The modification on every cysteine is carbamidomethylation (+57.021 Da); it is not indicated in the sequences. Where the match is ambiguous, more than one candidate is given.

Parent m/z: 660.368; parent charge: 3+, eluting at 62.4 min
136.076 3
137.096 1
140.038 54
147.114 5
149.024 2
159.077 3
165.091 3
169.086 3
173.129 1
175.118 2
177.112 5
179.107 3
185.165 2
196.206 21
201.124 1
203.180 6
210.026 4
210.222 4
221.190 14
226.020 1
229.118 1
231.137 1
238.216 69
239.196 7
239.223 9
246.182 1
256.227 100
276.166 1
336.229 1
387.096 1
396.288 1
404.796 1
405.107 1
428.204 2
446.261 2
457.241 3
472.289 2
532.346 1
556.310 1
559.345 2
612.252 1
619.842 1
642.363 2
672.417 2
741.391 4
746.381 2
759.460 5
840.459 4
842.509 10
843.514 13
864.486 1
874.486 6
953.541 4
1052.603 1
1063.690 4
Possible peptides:
#1 DAINAETVLVLVNAVYFK (confidence 90%)
PTMs: none
Chemical formula: C92H147N21O27
Backbone bonds with an ion: 7 of 17
Precursor neutral mass: 1978.082 Da
Order not fixed by the main ion series: D1-L9, N13-A14, Y16-F17
Marked peaks: 147.114 y1+, 840.459 y7+, 741.391 y6+, 953.541 y8+, 457.241 y3+, 159.077 a2+, 136.076 imm Y, 1052.603 y9+, 556.310 y4+

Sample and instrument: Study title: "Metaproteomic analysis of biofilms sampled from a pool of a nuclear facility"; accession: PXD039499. Sample details: organism: biofilm bacterial community (Sphingomonas, Caulobacter, Acidovorax); material: biofilm scraped from pool wall; setting: storage pool for radioactive materials in a nuclear facility. Proteins were digested with trypsin. Instrument = Q Exactive HF.